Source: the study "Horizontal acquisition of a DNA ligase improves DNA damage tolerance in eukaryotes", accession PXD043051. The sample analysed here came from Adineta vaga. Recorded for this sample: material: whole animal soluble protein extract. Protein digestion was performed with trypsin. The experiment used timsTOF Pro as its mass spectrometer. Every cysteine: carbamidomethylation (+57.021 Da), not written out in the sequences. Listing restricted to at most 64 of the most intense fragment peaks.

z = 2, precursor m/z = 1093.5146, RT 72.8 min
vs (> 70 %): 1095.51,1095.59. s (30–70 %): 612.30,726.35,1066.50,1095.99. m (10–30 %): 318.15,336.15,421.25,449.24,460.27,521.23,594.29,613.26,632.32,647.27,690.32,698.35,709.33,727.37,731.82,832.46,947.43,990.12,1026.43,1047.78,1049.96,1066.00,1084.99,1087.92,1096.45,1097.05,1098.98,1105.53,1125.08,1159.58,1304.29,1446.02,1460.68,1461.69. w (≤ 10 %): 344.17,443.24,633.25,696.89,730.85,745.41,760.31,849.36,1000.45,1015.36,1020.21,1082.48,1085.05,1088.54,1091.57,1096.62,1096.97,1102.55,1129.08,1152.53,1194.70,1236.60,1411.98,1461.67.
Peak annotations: y4 at 460.27, y6 at 632.32, y7 at 745.41, y8 at 832.46, y11 at 1105.53, y14 at 1460.68, y14(2+) at 730.85, b3 at 336.15, b4 at 449.24, b5 at 612.30, b6 at 726.35, b10 at 1152.53, b3-18 at 318.15, b5-18 at 594.29, b6-17 at 709.33, a4 at 421.25, a6 at 698.35, parent-17(2+) at 1084.99, y14 M+1 at 1461.69
Possible sequences:
* TSFIYNPEEADSSLGDALEK - very high
Chemical formula: C95H144N22O37; Theoretical neutral mass: 2185.0063 Da; Explained intensity: 32%; Backbone bonds with an ion: 10 of 19; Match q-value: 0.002; Neutral mass: 2185.015 Da